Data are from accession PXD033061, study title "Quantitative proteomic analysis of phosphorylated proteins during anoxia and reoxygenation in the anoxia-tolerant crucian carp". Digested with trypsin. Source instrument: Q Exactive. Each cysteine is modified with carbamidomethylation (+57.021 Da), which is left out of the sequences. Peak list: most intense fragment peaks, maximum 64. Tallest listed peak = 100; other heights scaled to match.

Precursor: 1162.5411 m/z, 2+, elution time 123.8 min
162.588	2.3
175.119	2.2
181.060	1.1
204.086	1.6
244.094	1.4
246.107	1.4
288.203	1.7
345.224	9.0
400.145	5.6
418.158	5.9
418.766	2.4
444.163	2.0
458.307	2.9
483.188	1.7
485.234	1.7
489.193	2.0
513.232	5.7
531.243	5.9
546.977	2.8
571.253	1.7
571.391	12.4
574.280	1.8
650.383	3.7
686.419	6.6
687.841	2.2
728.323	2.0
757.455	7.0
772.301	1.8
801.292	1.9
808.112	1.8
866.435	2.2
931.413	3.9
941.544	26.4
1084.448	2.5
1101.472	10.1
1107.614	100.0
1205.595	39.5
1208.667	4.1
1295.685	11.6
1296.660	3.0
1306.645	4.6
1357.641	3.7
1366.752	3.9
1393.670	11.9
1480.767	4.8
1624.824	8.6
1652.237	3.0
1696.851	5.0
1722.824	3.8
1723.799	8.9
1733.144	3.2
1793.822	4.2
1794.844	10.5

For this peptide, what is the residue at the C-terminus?
Arginine [R].

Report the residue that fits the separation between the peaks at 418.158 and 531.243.
A residue mass of 113.084, that of leucine or isoleucine (L/I), matches the observed gap of 113.085.

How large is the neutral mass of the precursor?
It comes to 2323.068 Da, via (m/z − 1.00728) × 2.

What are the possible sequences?
GDSSAIAGSNASTPS(+79.97)PSADLLGLR - 0.99

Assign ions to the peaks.
y1: 175.119
y2: 288.203
y3: 345.224
y4: 458.307
y5: 571.391
y6: 686.419
y7: 757.455
y9: 941.544
y11: 1205.595
y12: 1306.645
y13: 1393.670
y17: 1722.824
y18: 1793.822
b5: 418.158
b6: 531.243
b11: 931.413
y11-H3PO4: 1107.614
y12-H3PO4: 1208.667
y13-H3PO4: 1295.685
y14-H3PO4: 1366.752
y15-H3PO4: 1480.767
y17-H3PO4: 1624.824
b5-H2O: 400.145
b6-H2O: 513.232
b9-H2O: 728.323
b13-H2O: 1101.472
internal SSA: 246.107